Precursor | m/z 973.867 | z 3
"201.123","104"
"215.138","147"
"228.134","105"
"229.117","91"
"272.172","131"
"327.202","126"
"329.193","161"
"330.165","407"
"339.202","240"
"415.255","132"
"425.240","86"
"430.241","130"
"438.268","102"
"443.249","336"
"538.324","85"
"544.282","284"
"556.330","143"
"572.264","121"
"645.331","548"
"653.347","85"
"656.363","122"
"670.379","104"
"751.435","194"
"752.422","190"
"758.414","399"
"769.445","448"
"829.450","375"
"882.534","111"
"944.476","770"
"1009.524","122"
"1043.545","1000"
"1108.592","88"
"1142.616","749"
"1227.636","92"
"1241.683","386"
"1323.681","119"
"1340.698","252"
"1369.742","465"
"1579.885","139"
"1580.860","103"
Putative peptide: TLDIINVLTDQNPIQVVVDAITNTGPR
P(correct): 99%
Modified residues: none; Molecular formula: C127H215N35O43; Calculated mass: 2918.5713 Da; Explained intensity: 93%; Bonds covered: 20 of 26; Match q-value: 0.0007; Neutral mass: 2918.579 Da; Specificity: one end was not made by the enzyme; Order not shown by the fragments: T1-L2, T9-N12, P13-I14, P26-R27
Interpreted peaks: 1043.545 y10 | 944.476 y9 | 1142.616 y11 | 645.331 y6 | 1369.742 y13 | 769.445 b7 | 330.165 b3 | 758.414 y7 | 1241.683 y12 | 829.450 y8 | 443.249 b4 | 544.282 y5 | 1340.698 b12 | 339.202 int. PIQ | 751.435 b7-H2O | 752.422 b7-NH3 | 329.193 y3 | 215.138 b2 | 556.330 b5 | 1579.885 y15 | 415.255 a4 | 272.172 y2 | 430.241 y4 | 327.202 int. INV | 1323.681 b12-NH3 | 882.534 b8 | 228.134 int. IN | 670.379 b6 | 201.123 int. LD-CO | 438.268 int. PIQV | 229.117 int. LD | 425.240 b4-H2O | 538.324 b5-H2O | 653.347 b6-NH3

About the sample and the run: The sample was taken from Saccharomyces cerevisiae. The study tests whether N-terminal acetyltransferases NatA, NatB and NatC bind translating ribosomes that make specific sets of proteins, especially mitochondrial precursors for NatC. Protein A-tagged catalytic subunits (Ard1p, Nat3p, Mak3p) were immunoprecipitated by selective translating ribosome affinity purification, with an untagged strain as control. Co-purified proteins were identified by label-free LC-MS/MS in two independent experiments. Sample conditions: strain: BY4741; material: cells; genotype: ARD1-protein A tagged; treatment: bait Ard1p (NatA); extract: IgG affinity purification of translating ribosomes (sel-TRAP). Protease for the digest: trypsin. Run on Q Exactive, fragmented with HCD.